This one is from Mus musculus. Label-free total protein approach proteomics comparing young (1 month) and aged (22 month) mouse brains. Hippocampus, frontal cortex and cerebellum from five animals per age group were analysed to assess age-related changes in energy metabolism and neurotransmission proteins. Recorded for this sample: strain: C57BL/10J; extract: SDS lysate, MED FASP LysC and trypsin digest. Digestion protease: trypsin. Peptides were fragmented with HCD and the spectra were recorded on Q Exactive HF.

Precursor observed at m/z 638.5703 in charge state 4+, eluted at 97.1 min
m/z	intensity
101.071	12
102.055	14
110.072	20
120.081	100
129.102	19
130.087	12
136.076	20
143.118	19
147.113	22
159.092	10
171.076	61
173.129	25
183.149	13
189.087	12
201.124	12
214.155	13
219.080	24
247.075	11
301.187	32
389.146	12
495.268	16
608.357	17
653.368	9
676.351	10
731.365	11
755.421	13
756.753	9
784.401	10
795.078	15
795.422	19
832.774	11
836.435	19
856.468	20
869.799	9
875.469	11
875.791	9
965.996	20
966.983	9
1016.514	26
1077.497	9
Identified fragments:
147.113,y(1) +K
301.187,y(3) +PG
495.268,y(5) +GH
608.357,y(6) +L
755.421,y(7) +F
856.468,y(8) +T
965.996,y(18) 2+
1016.514,y(19) 2+ +T
129.102,y(1)-H2O
130.087,y(1)-NH3
389.146,b(4)-H2O
173.129,internal-SI-CO
201.124,internal-SI
101.071,imm(Q)
102.055,imm(E)
110.072,imm(H)
120.081,imm(F)
Proposed sequence: N(deam)GFSITGGEFTRQAEVTFLGHPGK
Reliability: 85%
Alternatives: none close
Mods: deamidation on N1 | Elemental formula: C114H171N31O36 | Precursor error: +0.7 ppm | Explained intensity: 53% | Bond coverage: 8 of 23 | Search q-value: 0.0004 | Measured neutral mass: 2550.252 Da